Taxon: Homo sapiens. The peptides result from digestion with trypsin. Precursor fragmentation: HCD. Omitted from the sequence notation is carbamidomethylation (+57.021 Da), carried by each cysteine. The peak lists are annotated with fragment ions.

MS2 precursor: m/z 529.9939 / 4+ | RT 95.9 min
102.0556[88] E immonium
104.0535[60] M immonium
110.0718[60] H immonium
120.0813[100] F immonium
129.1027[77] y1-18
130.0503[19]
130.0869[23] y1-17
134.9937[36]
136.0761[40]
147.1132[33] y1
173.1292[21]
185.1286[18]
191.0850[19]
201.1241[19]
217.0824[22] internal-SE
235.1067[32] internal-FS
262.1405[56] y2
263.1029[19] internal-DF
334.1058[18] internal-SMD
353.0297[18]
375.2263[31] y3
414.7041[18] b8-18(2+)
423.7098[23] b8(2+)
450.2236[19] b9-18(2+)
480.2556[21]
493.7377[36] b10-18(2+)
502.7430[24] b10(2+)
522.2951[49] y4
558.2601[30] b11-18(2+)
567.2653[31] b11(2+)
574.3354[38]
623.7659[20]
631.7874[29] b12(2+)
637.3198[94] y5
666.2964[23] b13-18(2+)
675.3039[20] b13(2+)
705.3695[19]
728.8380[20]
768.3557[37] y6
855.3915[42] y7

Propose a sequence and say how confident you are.
KATSSHFSASEESMDFLDK, probability 99%

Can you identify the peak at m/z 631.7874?
Ion b12(2+) is the peak at m/z 631.7874: the first 12 residues (KATSSHFSASEE), charge 2+.

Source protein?
MYND-type zinc finger-containing chromatin reader ZMYND8 (ZMYND8, Q9ULU4), residues 453 to 471.

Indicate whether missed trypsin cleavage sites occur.
Missed sites: 1, after K1.

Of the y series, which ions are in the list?
y1, y2, y3, y4, y5, y6 and y7.